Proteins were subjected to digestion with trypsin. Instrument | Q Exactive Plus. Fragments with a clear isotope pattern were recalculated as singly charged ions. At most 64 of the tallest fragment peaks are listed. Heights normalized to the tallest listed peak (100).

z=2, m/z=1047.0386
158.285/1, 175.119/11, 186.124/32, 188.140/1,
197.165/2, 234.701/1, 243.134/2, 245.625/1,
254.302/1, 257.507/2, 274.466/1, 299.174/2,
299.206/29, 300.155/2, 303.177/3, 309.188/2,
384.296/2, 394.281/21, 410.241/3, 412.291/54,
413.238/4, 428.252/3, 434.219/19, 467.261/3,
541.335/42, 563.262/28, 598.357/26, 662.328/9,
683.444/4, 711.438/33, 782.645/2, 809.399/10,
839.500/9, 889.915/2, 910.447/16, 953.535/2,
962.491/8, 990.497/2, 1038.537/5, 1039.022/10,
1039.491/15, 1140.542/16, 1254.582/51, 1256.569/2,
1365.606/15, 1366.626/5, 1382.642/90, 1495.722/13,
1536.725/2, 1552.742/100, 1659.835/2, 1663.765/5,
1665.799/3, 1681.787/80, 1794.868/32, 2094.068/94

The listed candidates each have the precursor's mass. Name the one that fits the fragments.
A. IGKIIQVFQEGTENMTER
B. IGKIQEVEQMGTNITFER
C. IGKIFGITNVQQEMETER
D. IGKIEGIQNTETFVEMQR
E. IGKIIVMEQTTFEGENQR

Answer: D

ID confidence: high
Interpreted peaks: 175.12 -> y1 | 186.12 -> internal GK | 243.13 -> internal IE | 299.17 -> internal GIQ | 299.21 -> b3 | 300.16 -> internal IEG | 303.18 -> y2 | 384.30 -> a4 | 394.28 -> b4-18 | 412.29 -> b4 | 413.24 -> internal IEGI | 428.25 -> internal GKIE | 434.22 -> y3 | 541.34 -> b5 | 563.26 -> y4 | 598.36 -> b6 | 662.33 -> y5 | 683.44 -> a7 | 711.44 -> b7 | 809.40 -> y6 | 839.50 -> b8 | 910.45 -> y7 | 953.54 -> b9 | 990.50 -> y17^2 | 1039.49 -> y8 | 1140.54 -> y9 | 1254.58 -> y10 | 1365.61 -> y11-17 | 1382.64 -> y11 | 1495.72 -> y12 | 1552.74 -> y13 | 1663.77 -> y14-18 | 1681.79 -> y14 | 1794.87 -> y15